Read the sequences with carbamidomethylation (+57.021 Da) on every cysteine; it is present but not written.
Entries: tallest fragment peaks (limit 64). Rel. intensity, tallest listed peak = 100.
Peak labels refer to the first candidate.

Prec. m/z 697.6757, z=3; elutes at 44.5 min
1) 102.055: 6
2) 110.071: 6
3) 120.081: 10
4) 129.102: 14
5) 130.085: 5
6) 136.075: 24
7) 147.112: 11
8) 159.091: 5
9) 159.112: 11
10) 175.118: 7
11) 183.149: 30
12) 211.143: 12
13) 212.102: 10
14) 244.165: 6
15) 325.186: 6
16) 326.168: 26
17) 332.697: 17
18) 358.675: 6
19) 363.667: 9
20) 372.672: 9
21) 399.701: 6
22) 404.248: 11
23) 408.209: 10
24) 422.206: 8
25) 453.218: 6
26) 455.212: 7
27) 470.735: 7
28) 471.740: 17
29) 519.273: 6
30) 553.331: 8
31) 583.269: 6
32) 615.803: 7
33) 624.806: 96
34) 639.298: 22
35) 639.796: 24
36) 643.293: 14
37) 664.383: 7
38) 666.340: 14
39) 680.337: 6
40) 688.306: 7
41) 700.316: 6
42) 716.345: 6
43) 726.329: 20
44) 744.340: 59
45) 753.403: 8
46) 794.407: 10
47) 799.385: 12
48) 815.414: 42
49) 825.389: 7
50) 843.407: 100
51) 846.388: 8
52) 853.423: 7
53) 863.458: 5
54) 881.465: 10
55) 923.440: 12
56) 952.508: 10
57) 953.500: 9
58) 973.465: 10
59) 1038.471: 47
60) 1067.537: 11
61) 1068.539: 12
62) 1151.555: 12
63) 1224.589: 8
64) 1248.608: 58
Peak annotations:
147.112 → y1 +K
404.248 → y3 +KE
519.273 → y4 +D
666.340 → y5 +F
794.407 → y6 +Q
923.440 → y7 +E
1038.471 → y8 +D
1151.555 → y9 +I
1248.608 → y10 +P
624.806 → y10^2
643.293 → b5
744.340 → b6 +T
372.672 → b6^2
843.407 → b7 +V
422.206 → b7^2
470.735 → b8^2 +P
129.102 → y1-18
130.085 → y1-17
453.218 → y7-18^2
615.803 → y10-18^2
716.345 → y12-17^2
726.329 → b6-18
363.667 → b6-18^2
825.389 → b7-18
815.414 → a7
183.149 → internal-PI-28
211.143 → internal-PI
326.168 → internal-PID
455.212 → internal-PIDE
583.269 → internal-PIDEQ
102.055 → E immonium
120.081 → F immonium
159.091 → W immonium
Peptide: WRNGETVPIDEQFDKEK
Estimated probability: 99%
Modifications: none; Molecular formula: C92H139N25O31; Monoisotopic mass: 2090.0069 Da; Precursor mass error: -0.8 ppm; Matched intensity: 69%; Cleavages seen: 11 of 16; Protein's organism: Homo sapiens

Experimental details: The sample derives from Homo sapiens. Experimental condition: extract: whole proteome; method: triplex SILAC (light/medium/heavy), basic reversed-phase fractionation, Q Exactive; silac mix: light lenalidomide 1 uM, medium lenalidomide 10 uM, heavy DMSO; fraction: 16. Digestion: trypsin. The method of fragmentation was HCD.